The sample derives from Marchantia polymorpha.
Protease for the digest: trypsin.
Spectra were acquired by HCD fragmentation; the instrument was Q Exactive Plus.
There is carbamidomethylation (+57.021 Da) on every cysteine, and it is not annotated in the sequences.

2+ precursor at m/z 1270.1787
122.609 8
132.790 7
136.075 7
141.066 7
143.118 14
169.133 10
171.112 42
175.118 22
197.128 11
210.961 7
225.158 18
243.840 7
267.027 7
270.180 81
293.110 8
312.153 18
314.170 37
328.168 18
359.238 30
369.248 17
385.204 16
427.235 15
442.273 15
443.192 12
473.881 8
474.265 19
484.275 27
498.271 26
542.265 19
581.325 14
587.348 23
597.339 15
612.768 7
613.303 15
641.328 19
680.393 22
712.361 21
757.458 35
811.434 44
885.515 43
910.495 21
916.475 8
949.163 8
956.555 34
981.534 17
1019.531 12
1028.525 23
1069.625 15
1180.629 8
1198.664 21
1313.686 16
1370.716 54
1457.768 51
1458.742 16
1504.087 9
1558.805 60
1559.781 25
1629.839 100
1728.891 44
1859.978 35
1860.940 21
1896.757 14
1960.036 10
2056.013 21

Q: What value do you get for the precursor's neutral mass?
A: The neutral mass is 2538.343 Da, from (m/z − 1.00728) × 2.

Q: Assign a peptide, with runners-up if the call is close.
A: AVVVDPVMVATSGDELAGAGILDALR
Conf.: 99%

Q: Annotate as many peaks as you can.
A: 175.118 (y1), 359.238 (y3), 474.265 (y4), 587.348 (y5), 757.458 (y7), 885.515 (y9), 956.555 (y10), 1069.625 (y11), 1198.664 (y12), 1313.686 (y13), 1370.716 (y14), 1457.768 (y15), 1558.805 (y16), 1629.839 (y17), 1728.891 (y18), 1859.978 (y19), 1028.525 (y21 2+), 171.112 (b2), 270.180 (b3), 369.248 (b4), 484.275 (b5), 581.325 (b6), 680.393 (b7), 811.434 (b8), 910.495 (b9), 981.534 (b10), 1019.531 (y21-H2O 2+), 143.118 (a2), 169.133 (internal PV-CO), 197.128 (internal PV), 312.153 (internal VDP), 314.170 (internal VVD), 328.168 (internal PVM), 427.235 (internal PVMV), 443.192 (internal DPVM), 498.271 (internal PVMVA)

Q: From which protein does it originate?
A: thiamine phosphate synthase (AXG93_1217s1600, A0A176VT76), residues 173 to 198 (not unique: other genes encoding it, 1).

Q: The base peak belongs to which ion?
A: The m/z 1629.839 peak is y17, meaning the last 17 residues (ATSGDELAGAGILDALR), charge 1+.

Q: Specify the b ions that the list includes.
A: b2, b3, b4, b5, b6, b7, b8, b9 and b10.

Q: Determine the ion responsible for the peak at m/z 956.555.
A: Ion y10 is the peak at m/z 956.555: the last 10 residues (AGAGILDALR), charge 1+.